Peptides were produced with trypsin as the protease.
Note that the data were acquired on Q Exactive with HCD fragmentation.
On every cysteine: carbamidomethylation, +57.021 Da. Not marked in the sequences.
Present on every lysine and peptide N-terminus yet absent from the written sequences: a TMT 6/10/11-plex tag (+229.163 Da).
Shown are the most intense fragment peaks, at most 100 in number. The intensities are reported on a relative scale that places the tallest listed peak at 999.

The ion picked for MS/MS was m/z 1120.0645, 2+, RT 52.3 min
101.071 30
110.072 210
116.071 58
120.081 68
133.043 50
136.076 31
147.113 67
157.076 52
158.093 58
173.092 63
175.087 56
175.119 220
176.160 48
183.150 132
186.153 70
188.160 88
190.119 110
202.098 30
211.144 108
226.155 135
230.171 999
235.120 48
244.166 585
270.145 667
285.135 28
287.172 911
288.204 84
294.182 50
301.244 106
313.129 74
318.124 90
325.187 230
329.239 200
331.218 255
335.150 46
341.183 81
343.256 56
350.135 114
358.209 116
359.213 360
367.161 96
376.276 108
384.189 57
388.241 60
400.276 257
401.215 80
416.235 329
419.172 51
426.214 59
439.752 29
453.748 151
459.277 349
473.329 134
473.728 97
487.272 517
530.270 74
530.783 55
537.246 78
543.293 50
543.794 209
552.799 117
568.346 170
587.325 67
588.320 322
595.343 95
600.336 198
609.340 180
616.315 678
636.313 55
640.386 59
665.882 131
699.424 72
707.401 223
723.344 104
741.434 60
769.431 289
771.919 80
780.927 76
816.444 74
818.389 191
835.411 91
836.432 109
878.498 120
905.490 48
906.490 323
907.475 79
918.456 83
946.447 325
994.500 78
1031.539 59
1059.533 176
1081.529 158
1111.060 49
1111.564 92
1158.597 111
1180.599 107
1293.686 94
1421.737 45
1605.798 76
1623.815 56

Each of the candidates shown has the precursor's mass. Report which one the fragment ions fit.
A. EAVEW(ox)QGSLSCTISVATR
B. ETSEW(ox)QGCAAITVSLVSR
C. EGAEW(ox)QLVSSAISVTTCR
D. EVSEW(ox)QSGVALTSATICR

Chosen: C (EGAEW(ox)QLVSSAISVTTCR).

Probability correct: 0.90
Fragment annotation: 175.119 = y1, 335.150 = y2, 537.246 = y4, 636.313 = y5, 723.344 = y6, 836.432 = y7, 907.475 = y8, 994.500 = y9, 1081.529 = y10, 1180.599 = y11, 1293.686 = y12, 1421.737 = y13, 1623.815 = y14, 359.213 = b1, 416.235 = b2, 487.272 = b3, 616.315 = b4, 818.389 = b5, 946.447 = b6, 1059.533 = b7, 1158.597 = b8, 158.093 = y1-NH3, 318.124 = y2-NH3, 419.172 = y3-NH3, 1605.798 = y14-H2O, 331.218 = a1, 388.241 = a2, 459.277 = a3, 588.320 = a4, 918.456 = a6, 1031.539 = a7, 1111.060 = prec-H2O++, 543.293 = W(ox)QLV internal, 101.071 = imm Q, 133.043 = imm C(cam), 230.171 = whole tag, 1111.564 = prec-H2O++ isotope